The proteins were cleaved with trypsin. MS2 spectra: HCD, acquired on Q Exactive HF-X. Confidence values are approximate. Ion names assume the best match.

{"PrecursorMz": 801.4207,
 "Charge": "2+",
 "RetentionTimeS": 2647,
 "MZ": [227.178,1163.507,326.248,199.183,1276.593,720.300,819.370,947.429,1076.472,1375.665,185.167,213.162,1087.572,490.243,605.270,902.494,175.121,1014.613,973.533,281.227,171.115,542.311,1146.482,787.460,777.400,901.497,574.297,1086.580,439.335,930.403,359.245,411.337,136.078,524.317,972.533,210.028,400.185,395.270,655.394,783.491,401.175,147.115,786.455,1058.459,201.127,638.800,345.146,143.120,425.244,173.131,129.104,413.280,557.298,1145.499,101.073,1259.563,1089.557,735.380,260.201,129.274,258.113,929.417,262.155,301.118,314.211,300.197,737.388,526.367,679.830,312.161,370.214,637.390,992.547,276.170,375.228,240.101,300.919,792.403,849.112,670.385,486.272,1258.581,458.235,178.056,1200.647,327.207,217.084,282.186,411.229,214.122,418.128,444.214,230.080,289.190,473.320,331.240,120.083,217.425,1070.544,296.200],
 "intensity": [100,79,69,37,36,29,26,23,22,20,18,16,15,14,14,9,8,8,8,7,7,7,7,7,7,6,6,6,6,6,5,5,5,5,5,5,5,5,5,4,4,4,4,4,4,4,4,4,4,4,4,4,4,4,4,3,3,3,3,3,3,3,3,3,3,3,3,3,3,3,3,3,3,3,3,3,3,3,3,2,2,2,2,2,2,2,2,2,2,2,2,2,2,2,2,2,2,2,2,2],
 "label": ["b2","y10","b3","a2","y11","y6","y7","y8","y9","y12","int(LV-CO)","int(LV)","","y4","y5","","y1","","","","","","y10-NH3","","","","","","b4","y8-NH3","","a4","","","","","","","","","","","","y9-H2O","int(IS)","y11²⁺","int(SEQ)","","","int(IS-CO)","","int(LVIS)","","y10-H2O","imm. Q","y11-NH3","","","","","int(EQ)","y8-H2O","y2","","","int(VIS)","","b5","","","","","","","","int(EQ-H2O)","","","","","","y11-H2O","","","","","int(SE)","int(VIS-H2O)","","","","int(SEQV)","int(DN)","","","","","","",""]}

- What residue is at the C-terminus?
  That is arginine (R).

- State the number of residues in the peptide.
  A total of 14 residues.

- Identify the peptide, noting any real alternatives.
  ILVISEQVDDNNSR
Probability correct: 99%

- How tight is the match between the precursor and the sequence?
  Error in ppm: +13.2 (calculated m/z 801.4101).

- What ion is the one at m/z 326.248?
  Ion: b3. m/z: 326.248. Corresponds to the first 3 residues (ILV), charge 1+.